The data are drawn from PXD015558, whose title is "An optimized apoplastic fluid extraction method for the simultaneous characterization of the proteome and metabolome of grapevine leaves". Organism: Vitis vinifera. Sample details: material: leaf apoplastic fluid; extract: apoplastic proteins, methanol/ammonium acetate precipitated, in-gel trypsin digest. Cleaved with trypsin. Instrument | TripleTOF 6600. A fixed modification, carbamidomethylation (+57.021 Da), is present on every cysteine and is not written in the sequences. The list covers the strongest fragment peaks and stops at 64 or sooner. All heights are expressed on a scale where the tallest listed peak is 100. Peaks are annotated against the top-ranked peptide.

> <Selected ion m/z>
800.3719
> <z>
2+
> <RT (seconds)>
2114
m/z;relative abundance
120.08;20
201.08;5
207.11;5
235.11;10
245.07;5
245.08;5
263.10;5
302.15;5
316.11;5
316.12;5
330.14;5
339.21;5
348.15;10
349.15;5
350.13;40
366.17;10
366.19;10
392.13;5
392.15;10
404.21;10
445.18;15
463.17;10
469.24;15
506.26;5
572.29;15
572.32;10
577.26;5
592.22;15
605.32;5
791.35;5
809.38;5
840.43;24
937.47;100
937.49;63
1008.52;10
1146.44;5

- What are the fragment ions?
  404.21 y4+, 572.29 y6+, 840.43 y9+, 937.47 y10+, 469.24 y10++, 1008.52 y11+, 201.08 b2+, 348.15 b3+, 463.17 b4+, 592.22 b5+, 330.14 b3-H2O+, 445.18 b4-H2O+, 791.35 precursor-H2O++, 245.08 int(DE), 316.11 int(DEA), 350.13 int(SFD), 366.17 int(PPGN), 392.15 int(FDE), 120.08 Imm-F, 349.15 b3+ isotope

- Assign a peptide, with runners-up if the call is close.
  (+42.01)-ASFDEAPPGNPAAGEK (confident, 99%)